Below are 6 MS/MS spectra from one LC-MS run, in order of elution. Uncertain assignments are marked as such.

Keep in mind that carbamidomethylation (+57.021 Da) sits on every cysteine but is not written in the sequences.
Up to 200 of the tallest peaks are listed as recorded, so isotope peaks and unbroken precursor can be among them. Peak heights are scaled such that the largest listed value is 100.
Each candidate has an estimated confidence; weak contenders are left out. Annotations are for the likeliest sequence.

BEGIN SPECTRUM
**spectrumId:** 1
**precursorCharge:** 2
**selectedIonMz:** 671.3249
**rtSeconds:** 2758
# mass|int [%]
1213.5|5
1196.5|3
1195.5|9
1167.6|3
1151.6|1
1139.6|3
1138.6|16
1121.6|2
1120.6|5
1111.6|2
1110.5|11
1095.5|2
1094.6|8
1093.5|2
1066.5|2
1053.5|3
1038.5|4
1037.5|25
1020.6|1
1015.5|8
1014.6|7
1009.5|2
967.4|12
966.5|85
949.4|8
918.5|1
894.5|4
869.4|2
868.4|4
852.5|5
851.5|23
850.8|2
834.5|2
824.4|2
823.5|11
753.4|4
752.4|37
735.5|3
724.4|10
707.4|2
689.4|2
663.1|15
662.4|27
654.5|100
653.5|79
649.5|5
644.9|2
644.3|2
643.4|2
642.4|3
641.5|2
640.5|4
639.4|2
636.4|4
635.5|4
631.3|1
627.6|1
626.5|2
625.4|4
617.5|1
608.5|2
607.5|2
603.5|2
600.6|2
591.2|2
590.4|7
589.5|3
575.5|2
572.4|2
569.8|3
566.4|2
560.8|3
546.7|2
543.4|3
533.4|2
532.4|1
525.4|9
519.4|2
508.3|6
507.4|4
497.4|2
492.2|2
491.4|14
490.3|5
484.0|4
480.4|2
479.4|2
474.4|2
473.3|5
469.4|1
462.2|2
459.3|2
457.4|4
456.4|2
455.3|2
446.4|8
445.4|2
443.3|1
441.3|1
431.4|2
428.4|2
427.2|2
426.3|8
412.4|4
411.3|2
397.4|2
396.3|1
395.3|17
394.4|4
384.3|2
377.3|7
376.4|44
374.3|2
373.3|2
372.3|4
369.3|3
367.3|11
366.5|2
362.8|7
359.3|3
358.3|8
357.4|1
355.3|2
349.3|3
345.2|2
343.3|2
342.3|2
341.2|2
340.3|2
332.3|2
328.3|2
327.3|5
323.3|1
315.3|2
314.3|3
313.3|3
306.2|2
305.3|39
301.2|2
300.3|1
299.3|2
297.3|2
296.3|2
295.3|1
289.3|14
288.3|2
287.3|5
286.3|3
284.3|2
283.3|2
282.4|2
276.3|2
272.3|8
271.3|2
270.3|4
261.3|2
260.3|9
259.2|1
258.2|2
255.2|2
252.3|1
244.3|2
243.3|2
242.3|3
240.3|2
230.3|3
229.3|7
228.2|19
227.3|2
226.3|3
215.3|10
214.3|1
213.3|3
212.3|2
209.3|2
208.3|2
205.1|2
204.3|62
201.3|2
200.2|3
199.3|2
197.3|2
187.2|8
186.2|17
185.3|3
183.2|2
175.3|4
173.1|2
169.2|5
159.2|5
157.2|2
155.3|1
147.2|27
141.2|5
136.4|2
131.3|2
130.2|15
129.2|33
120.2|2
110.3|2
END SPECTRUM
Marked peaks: y1+ 147.2 | y2+ 204.3 | y3+ 305.3 | y4+ 376.4 | y5+ 491.4 | y6+ 590.4 | y7+ 689.4 | b2+ 272.3 | b3+ 490.3 | b4+ 653.5 | b5+ 752.4 | b6+ 851.5 | b7+ 966.5 | b8+ 1037.5 | b9+ 1138.6 | b10+ 1195.5 | y2-H2O+ 186.2 | y4-H2O+ 358.3 | y6-H2O+ 572.4 | b2-NH3+ 255.2 | b5-NH3+ 735.5 | b9-H2O+ 1120.6 | a1+ 129.2 | a2+ 244.3 | a4+ 625.4 | a5+ 724.4 | a6+ 823.5 | p-H2O++ 662.4 | y4+ 13C 377.3 | y5+ 13C 492.2 | y6+ 13C 591.2 | b5+ 13C 753.4 | b7+ 13C 967.4 | b8+ 13C 1038.5 | b9+ 13C 1139.6 | b10+ 13C 1196.5
Putative peptide: RDW[Dioxidation]YVVDATGK
P(correct): 0.90
Molecular formula: C59H88N16O20
Mass error: -0.6 ppm
Backbone bonds with an ion: 9 of 10

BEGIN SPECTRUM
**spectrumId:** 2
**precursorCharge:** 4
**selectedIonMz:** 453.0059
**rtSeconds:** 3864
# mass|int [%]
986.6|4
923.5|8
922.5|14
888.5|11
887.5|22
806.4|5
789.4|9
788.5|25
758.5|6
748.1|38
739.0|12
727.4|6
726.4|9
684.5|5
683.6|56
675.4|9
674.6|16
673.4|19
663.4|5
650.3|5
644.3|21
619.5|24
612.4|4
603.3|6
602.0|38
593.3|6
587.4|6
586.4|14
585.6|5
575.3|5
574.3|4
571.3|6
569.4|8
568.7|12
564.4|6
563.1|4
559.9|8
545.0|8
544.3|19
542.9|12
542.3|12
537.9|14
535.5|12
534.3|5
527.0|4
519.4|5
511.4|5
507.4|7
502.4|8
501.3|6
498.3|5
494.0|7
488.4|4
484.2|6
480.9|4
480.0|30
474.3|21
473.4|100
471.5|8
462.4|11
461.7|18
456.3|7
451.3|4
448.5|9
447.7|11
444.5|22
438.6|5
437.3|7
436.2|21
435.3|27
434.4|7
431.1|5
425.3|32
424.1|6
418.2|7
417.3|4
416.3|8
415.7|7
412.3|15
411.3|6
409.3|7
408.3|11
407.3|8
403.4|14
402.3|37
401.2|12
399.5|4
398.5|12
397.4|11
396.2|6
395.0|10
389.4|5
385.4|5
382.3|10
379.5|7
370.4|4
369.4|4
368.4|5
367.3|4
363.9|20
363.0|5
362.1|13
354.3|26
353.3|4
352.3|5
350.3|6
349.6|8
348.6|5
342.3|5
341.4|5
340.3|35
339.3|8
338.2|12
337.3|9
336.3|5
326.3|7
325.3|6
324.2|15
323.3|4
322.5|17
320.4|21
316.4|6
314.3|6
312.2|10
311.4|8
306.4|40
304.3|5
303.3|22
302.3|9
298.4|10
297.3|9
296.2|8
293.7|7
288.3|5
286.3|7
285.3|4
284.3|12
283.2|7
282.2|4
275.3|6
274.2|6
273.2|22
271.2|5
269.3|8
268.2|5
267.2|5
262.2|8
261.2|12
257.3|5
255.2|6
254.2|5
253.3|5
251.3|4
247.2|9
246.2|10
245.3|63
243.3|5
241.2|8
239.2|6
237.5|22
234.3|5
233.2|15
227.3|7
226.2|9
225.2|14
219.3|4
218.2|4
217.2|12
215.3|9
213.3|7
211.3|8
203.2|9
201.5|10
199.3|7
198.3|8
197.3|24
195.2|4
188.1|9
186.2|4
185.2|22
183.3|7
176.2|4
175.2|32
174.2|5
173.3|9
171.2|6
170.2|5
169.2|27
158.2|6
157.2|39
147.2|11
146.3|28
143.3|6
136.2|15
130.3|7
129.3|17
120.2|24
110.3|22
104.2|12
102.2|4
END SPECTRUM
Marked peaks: y1+ 175.2 | y2+ 303.3 | y3+ 402.3 | y4+ 473.4 | y5+ 586.4 | y6+ 673.4 | y7+ 788.5 | y8+ 887.5 | y8++ 444.5 | y9+ 986.6 | y10++ 542.3 | b2+ 273.2 | b3+ 401.2 | b5++ 320.4 | b6+ 726.4 | b6++ 363.9 | b7++ 412.3 | b8+ 922.5 | b8++ 461.7 | y1-H2O+ 157.2 | a2+ 245.3 | imm H 110.3 | imm F 120.2 | y3+ 13C 403.4 | y4+ 13C 474.3 | y5+ 13C 587.4 | y7+ 13C 789.4 | y8+ 13C 888.5 | b8+ 13C 923.5
Putative peptide: [Delta:H(2)C(2)]-VFQTHSPVVDSIAVKR
P(correct): 0.85
Mass error: +0.0 ppm
Backbone bonds with an ion: 13 of 15

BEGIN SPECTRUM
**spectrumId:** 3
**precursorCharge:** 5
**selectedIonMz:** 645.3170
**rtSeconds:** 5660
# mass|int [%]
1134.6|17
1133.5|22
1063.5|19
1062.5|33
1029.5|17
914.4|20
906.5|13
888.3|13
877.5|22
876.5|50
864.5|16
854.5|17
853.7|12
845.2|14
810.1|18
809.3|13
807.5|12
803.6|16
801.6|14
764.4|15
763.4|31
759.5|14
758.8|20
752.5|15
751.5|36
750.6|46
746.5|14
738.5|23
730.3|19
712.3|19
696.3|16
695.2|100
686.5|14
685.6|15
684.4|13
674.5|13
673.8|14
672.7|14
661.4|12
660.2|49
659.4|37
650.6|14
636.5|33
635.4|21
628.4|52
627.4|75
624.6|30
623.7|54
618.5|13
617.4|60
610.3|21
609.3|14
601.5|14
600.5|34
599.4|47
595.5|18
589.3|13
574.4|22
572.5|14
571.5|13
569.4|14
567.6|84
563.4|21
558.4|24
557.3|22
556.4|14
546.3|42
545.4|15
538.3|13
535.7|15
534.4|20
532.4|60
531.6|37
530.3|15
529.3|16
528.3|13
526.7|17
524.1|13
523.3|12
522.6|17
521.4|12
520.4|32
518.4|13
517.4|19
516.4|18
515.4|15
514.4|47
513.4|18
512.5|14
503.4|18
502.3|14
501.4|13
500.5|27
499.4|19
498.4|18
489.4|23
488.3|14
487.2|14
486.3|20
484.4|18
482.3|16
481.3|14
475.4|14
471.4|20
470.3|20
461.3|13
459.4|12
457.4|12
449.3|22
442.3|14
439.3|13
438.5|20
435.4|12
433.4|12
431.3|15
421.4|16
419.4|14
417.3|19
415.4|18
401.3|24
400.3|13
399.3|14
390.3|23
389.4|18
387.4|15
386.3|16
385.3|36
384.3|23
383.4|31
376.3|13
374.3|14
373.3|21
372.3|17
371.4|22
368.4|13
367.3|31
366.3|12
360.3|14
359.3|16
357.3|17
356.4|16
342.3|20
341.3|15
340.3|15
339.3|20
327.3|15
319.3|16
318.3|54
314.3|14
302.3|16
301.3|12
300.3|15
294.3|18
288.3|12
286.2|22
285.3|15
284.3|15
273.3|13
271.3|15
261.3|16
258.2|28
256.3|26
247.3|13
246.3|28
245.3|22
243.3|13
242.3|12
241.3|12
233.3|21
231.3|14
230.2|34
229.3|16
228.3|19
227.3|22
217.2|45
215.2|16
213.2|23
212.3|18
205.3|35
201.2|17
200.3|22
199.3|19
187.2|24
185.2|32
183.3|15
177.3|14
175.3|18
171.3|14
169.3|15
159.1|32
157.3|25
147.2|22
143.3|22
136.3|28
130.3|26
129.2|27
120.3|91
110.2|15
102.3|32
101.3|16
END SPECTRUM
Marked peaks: y1+ 147.2 | y2+ 246.3 | y3+ 383.4 | y4+ 520.4 | y5+ 635.4 | y6+ 763.4 | y7+ 876.5 | y8+ 1062.5 | y9+ 1133.5 | y9++ 567.6 | y12++ 695.2 | b2+ 205.3 | b3+ 318.3 | b4+ 449.3 | b15++ 853.7 | imm H 110.2 | imm F 120.3 | imm W 159.1 | y4+ 13C 521.4 | y6+ 13C 764.4 | y7+ 13C 877.5 | y8+ 13C 1063.5 | y9+ 13C 1134.6
Putative peptide: FGIMLTEMHGTQEETQAAIAWLQDHHVK isolated at M+1
P(correct): 0.99
Molecular formula: C142H217N39O43S2
Backbone bonds with an ion: 14 of 27

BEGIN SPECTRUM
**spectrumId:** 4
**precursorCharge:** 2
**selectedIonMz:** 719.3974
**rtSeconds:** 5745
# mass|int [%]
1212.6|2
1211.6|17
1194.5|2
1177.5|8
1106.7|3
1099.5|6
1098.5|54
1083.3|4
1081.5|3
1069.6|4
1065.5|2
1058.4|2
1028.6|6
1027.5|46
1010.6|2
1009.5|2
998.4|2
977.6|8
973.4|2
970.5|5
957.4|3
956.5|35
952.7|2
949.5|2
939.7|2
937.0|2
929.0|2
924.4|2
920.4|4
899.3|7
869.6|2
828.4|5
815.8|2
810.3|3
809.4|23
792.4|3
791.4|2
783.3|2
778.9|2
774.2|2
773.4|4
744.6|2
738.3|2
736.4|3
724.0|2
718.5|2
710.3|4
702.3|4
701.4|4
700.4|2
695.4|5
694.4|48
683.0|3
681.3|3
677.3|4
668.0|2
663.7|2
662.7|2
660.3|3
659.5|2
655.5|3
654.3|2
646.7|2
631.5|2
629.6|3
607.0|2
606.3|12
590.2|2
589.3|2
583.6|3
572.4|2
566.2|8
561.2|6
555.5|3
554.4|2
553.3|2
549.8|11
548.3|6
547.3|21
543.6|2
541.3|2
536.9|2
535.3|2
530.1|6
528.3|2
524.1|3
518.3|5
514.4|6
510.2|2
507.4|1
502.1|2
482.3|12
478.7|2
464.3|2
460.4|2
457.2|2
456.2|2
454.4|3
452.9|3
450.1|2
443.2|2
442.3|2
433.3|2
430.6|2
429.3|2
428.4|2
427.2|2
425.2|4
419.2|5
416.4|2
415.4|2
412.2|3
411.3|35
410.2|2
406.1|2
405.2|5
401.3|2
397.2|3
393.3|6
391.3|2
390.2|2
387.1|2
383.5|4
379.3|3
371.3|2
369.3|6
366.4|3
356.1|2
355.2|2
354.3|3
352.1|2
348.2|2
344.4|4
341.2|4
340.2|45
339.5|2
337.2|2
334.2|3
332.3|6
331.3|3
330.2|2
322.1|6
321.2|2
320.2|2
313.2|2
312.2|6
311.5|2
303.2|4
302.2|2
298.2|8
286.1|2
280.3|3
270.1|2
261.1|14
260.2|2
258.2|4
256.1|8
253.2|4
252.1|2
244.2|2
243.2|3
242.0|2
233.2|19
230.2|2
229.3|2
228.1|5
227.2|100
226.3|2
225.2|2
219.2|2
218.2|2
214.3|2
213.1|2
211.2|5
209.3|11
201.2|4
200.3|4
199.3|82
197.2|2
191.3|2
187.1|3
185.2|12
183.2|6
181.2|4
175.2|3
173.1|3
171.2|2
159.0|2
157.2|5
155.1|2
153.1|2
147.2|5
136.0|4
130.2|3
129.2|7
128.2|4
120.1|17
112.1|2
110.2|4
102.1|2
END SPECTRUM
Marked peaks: y1+ 147.2 | y2+ 303.2 | y4+ 547.3 | y5+ 694.4 | y6+ 809.4 | y7+ 956.5 | y8+ 1027.5 | y9+ 1098.5 | y9++ 549.8 | y10+ 1211.6 | y10++ 606.3 | b2+ 227.2 | b3+ 340.2 | b4+ 411.3 | b5+ 482.3 | y3-NH3+ 433.3 | y5-NH3+ 677.3 | y6-NH3+ 792.4 | y9-NH3+ 1081.5 | b2-H2O+ 209.3 | b4-H2O+ 393.3 | b5-H2O+ 464.3 | b9-H2O+ 970.5 | a2+ 199.3 | a3+ 312.2 | imm F 120.1 | b4+ 13C 412.2 | y4+ 13C 548.3 | y5+ 13C 695.4 | y6+ 13C 810.3 | y7+ 13C 957.4 | y8+ 13C 1028.6 | y9+ 13C 1099.5 | y10+ 13C 1212.6
Putative peptide: [Acetyl]-ALLAAFDFPFRK
P(correct): 0.85
Molecular formula: C71H104N16O16
Mass error: -1.0 ppm
Backbone bonds with an ion: 9 of 11

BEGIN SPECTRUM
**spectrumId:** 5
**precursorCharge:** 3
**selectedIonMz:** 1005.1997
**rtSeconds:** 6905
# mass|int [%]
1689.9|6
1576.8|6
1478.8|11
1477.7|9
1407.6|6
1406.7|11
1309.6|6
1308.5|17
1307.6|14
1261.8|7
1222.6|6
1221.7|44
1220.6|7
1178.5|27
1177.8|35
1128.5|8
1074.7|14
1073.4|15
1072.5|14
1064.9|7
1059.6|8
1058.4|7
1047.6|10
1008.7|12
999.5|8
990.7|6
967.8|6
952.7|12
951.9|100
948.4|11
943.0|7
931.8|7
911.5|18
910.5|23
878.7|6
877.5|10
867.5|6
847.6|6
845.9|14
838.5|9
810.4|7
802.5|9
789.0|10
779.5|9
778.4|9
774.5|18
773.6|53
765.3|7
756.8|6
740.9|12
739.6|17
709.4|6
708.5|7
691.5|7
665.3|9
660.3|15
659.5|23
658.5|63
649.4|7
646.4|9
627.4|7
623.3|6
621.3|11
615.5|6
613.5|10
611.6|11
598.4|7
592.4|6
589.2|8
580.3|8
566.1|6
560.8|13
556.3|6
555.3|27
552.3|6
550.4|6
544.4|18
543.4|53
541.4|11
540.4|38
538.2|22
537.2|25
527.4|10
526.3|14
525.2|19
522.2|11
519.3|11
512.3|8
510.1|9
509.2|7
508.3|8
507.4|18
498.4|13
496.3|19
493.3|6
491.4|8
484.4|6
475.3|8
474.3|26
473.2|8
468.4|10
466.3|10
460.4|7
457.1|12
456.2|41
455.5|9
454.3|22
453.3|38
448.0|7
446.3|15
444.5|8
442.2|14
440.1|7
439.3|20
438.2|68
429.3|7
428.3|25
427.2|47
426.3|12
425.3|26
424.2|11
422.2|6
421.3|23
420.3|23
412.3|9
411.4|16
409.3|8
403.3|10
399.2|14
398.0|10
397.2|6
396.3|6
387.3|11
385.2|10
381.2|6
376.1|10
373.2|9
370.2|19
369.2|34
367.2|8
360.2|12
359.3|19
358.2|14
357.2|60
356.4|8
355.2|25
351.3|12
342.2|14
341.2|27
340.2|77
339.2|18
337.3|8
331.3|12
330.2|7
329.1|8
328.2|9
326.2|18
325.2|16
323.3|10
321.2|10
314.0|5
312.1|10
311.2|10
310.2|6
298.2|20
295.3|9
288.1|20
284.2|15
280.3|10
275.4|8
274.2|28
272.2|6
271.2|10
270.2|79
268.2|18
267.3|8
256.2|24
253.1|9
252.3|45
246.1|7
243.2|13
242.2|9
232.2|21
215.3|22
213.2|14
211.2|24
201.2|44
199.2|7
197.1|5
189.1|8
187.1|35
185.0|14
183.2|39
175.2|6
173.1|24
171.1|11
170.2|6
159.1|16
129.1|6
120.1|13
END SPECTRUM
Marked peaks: y1+ 175.2 | y2+ 232.2 | y3+ 331.3 | y4+ 444.5 | y5+ 543.4 | y6+ 658.5 | y7+ 773.6 | y8+ 910.5 | y10+ 1220.6 | y12+ 1406.7 | y13+ 1477.7 | y14+ 1576.8 | y14++ 789.0 | y15+ 1689.9 | y17++ 951.9 | y19++ 1072.5 | y21++ 1177.8 | b2+ 201.2 | b4+ 387.3 | b5+ 474.3 | b2-H2O+ 183.2 | b3-H2O+ 270.2 | b4-H2O+ 369.2 | a4+ 359.3 | b5-H2O+ or y8++ 456.2 | imm F 120.1 | b5+ 13C 475.3 | y5+ 13C 544.4 | y6+ 13C 659.5 | y7+ 13C 774.5 | y12+ 13C 1407.6
Putative peptide: VTSVSVSPLELPDLVAVSFYHN[Deamidated]DVLVGR
P(correct): 0.95
Molecular formula: C137H217N33O43
Mass error: -1.2 ppm
Backbone bonds with an ion: 19 of 27

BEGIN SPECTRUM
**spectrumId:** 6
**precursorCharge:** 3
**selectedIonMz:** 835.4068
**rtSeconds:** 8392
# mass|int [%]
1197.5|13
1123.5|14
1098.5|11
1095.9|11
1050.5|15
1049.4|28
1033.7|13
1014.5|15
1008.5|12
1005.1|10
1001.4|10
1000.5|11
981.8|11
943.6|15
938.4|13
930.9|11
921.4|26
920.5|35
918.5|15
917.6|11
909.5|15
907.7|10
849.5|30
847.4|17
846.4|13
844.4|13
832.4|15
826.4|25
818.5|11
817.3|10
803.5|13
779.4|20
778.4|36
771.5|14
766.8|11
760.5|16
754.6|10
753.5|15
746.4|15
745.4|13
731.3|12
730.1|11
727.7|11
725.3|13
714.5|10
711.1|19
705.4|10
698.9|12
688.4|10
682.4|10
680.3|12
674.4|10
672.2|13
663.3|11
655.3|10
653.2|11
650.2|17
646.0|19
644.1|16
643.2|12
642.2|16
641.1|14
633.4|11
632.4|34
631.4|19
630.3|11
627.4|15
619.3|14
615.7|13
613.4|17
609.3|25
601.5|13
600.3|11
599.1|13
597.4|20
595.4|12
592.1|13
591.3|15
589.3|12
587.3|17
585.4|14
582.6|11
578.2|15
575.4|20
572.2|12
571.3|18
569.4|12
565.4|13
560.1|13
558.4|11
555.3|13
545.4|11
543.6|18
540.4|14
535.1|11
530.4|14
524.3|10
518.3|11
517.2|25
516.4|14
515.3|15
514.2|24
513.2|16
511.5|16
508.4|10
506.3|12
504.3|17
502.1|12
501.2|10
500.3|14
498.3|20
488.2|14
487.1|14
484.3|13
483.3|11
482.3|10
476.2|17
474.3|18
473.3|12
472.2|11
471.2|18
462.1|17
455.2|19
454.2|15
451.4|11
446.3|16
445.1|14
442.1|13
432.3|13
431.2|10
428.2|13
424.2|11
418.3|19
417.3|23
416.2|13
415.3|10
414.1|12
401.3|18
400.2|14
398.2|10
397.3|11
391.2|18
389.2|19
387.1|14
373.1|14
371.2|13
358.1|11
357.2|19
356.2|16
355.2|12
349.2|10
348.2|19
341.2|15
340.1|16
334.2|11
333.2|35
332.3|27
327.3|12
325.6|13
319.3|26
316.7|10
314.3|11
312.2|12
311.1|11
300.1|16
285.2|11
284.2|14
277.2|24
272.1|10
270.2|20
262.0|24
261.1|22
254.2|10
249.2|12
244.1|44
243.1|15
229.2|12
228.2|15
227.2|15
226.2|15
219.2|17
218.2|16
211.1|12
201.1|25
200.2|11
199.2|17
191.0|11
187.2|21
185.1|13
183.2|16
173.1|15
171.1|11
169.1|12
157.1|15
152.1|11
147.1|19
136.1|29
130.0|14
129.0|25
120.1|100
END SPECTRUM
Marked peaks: y1+ 147.1 | y3+ 333.2 | y4+ 446.3 | y5+ 517.2 | y6+ 631.4 | y7+ 778.4 | y8+ 849.5 | y9+ 920.5 | y18++ 943.6 | b2+ 157.1 | b3+ 270.2 | b4+ 417.3 | b11+ 1123.5 | y2-H2O+ 244.1 | a2+ or y1-H2O+ 129.0 | imm F 120.1 | y5+ 13C 518.3 | y7+ 13C 779.4
Putative peptide: GVLFNSGEFDGLAFEAAFNAIADK isolated at M+1
P(correct): 0.65
Close rivals: GVLFN[Deamidated]SGEFDGLAFEAAFNAIADK (0.20)

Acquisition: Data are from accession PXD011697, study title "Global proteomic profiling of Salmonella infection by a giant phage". Sample source (organism): Salmonella phage SPN3US. Conditions of this sample: material: cells; medium: M9CA medium with glucose. Digest: trypsin. Mass spectrometer used: Orbitrap Fusion Lumos. Low-resolution MS/MS; allow 0.5 m/z on fragment masses.